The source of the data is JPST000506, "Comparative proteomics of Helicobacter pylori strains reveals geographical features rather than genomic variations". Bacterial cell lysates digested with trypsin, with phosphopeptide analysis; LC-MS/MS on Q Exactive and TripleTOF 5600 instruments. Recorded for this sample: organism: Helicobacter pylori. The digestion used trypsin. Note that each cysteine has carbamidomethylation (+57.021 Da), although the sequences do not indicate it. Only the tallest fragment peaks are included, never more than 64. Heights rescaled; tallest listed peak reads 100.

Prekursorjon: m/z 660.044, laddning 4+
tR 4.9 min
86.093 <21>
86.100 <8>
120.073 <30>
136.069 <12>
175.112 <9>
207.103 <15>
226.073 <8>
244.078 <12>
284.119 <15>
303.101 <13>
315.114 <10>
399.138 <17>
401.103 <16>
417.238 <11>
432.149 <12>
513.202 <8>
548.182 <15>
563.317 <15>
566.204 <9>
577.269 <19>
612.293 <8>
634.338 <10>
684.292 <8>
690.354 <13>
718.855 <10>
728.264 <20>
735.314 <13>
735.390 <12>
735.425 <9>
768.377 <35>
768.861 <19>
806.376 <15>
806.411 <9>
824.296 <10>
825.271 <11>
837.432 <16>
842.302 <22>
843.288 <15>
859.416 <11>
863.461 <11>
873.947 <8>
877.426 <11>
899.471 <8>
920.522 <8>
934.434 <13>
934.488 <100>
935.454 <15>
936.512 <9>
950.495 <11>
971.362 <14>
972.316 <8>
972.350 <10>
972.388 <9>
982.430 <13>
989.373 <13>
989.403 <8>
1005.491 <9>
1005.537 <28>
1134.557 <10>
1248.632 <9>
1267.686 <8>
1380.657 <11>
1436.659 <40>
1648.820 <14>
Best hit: QCEFYNFLVGMNEAPFICNRK [almost certain, 99%]
Mods: only the fixed ones
Elemental formula: C117H173N31O33S3
Cleavages seen: 11 of 20
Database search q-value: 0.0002
Protein match: Type IV secretion system protein CagE (cagE, Q48252)
Position in protein: 340-360
Neutral mass: 2636.147 Da
Stretches of unproven order: Q1-Y5, G10-M11, I17-K21
Fragment annotation:
86.093 <21> [Imm-L/I]
86.100 <8> [?]
120.073 <30> [?]
136.069 <12> [?]
175.112 <9> [?]
207.103 <15> [?]
226.073 <8> [?]
244.078 <12> [?]
284.119 <15> [?]
303.101 <13> [?]
315.114 <10> [?]
399.138 <17> [?]
401.103 <16> [b3-NH3]
417.238 <11> [?]
432.149 <12> [int. GMNE]
513.202 <8> [?]
548.182 <15> [b4-NH3]
563.317 <15> [?]
566.204 <9> [?]
577.269 <19> [?]
612.293 <8> [?]
634.338 <10> [?]
684.292 <8> [?]
690.354 <13> [y5]
718.855 <10> [y12^2]
728.264 <20> [b5]
735.314 <13> [?]
735.390 <12> [?]
735.425 <9> [?]
768.377 <35> [y13^2]
768.861 <19> [?]
806.376 <15> [?]
806.411 <9> [?]
824.296 <10> [b6-H2O]
825.271 <11> [b6-NH3]
837.432 <16> [y6]
842.302 <22> [b6]
843.288 <15> [?]
859.416 <11> [?]
863.461 <11> [?]
873.947 <8> [?]
877.426 <11> [?]
899.471 <8> [?]
920.522 <8> [?]
934.434 <13> [?]
934.488 <100> [y7]
935.454 <15> [?]
936.512 <9> [?]
950.495 <11> [?]
971.362 <14> [b7-H2O]
972.316 <8> [?]
972.350 <10> [b7-NH3]
972.388 <9> [?]
982.430 <13> [?]
989.373 <13> [b7]
989.403 <8> [?]
1005.491 <9> [?]
1005.537 <28> [y8]
1134.557 <10> [y9]
1248.632 <9> [y10]
1267.686 <8> [?]
1380.657 <11> [?]
1436.659 <40> [y12]
1648.820 <14> [y14]